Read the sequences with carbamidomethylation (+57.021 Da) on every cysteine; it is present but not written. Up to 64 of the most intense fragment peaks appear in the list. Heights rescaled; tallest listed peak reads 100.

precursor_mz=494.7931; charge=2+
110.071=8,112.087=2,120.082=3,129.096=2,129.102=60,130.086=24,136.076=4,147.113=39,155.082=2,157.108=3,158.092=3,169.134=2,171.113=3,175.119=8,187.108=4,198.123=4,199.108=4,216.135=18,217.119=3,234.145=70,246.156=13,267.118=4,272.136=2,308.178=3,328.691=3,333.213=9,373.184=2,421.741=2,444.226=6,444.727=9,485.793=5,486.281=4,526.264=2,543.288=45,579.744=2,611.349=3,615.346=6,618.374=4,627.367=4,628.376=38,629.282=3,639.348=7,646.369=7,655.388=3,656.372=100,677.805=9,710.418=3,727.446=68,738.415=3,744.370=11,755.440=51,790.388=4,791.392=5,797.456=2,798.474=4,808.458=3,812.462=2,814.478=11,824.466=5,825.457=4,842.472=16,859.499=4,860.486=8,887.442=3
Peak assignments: 147.113 (y1); 234.145 (y2); 333.213 (y3); 272.136 (b2); 373.184 (b3); 543.288 (b5); 656.372 (b6); 328.691 (b6^2); 755.440 (b7); 842.472 (b8); 421.741 (b8^2); 129.102 (y1-18); 130.086 (y1-17); 216.135 (y2-18); 217.119 (y2-17); 526.264 (b5-17); 639.348 (b6-17); 738.415 (b7-17); 824.466 (b8-18); 628.376 (a6); 727.446 (a7); 814.478 (a8); 485.793 (parent-18^2); 486.281 (parent-17^2); 171.113 (internal LG); 187.108 (internal VS); 112.087 (immonium R-17)
Peptide: RDTLGLVSK
Est. probability: 0.99
Modifications: none; Formula: C42H77N13O14; Calculated mass: 987.5713 Da; Mass error: +0.4 ppm; Matched intensity: 78%; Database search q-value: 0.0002; Measured neutral mass: 987.572 Da; Stretches of unproven order: R1-D2, L4-G5

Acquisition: Protease: trypsin. Instrument and fragmentation method: Orbitrap Exploris 480, HCD.